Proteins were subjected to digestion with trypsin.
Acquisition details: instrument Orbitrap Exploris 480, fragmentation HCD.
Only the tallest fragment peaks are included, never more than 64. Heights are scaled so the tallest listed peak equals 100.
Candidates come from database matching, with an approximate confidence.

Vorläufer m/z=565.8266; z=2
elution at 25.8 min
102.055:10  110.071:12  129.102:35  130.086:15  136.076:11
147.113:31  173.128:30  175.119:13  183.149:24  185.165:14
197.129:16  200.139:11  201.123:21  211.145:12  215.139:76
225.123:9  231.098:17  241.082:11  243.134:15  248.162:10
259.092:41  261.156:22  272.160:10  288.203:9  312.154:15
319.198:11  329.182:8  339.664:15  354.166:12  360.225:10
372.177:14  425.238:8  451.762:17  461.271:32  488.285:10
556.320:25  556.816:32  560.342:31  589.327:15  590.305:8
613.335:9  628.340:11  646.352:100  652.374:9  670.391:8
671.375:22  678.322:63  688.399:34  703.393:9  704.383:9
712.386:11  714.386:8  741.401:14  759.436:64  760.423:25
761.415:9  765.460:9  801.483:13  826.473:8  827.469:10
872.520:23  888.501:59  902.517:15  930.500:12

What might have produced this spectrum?
ELSLQVTVNK
Assignment confidence: confident, 99%

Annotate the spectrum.
- 102.055: a1
- 129.102: y1-H2O
- 130.086: y1-NH3
- 147.113: y1
- 215.139: a2
- 225.123: b2-H2O
- 243.134: b2
- 261.156: y2
- 272.160: y5-NH3²⁺
- 312.154: b3-H2O
- 329.182: internal-SLQ
- 360.225: y3
- 425.238: b4-H2O
- 461.271: y4
- 556.816: precursor-H2O²⁺
- 560.342: y5
- 670.391: y6-H2O
- 671.375: y6-NH3
- 688.399: y6
- 801.483: y7

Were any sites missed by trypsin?
Missed cleavages: none.

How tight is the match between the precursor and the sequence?
The calculated m/z is 565.8244, so the error is +3.9 ppm.

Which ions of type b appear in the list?
b2.

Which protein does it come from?
Aspartate--tRNA ligase (aspS, F0RAR2, Cellulophaga lytica), residues 575 to 584.